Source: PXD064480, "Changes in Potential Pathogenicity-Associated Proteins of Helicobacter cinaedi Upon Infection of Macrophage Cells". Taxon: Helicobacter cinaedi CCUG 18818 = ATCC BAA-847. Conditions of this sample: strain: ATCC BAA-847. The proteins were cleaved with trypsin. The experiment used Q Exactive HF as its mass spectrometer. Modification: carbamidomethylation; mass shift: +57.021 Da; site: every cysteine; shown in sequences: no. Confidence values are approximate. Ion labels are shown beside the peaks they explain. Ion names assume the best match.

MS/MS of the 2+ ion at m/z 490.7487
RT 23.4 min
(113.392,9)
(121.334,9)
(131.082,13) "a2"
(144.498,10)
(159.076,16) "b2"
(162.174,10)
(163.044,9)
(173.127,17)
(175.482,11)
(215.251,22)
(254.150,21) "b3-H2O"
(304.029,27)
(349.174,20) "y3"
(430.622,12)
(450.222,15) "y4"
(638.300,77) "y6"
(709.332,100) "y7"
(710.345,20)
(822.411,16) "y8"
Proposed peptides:
#1 ASIASTTSDK	high, 99%
Elemental formula: C39H69N11O18; Protein: Flagellin (flaA_1, A0AAI8MLL7); Observed mass: 979.483 Da; Order taken from the database: A1-S2, S5-T6, S8-K10